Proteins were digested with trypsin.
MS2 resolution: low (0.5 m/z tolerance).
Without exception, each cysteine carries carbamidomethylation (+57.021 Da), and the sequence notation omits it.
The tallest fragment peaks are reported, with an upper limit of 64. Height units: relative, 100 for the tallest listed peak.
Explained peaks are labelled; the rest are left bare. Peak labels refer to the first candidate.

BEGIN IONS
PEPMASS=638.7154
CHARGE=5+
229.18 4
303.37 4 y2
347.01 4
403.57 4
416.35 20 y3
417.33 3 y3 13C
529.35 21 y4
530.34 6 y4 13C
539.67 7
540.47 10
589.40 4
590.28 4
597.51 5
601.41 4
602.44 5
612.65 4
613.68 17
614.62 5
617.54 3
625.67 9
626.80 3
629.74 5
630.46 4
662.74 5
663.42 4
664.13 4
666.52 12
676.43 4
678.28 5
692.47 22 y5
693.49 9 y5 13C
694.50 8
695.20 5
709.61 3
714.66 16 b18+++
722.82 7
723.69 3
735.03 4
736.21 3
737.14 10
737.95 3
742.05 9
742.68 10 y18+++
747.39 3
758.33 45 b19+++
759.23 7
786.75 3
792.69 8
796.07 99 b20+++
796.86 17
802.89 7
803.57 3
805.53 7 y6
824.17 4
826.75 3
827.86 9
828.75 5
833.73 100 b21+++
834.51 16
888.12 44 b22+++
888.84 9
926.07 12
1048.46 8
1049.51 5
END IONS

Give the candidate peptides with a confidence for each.
LCKPDTIHICDGSDRENEMLLYILQR
Conf.: secure, 99%

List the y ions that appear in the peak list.
y2, y3, y4, y5, y6 and y18.

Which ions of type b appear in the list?
b18, b19, b20, b21 and b22.

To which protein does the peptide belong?
phosphoenolpyruvate carboxykinase (GTP) (A0A8W8KGD5), residues 72 to 97; it is shared, with other genes numbering 2.

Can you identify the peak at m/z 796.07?
The ion b20+++ gives the peak at m/z 796.07; it corresponds to the first 20 residues (LCKPDTIHICDGSDRENEML), charge 3+.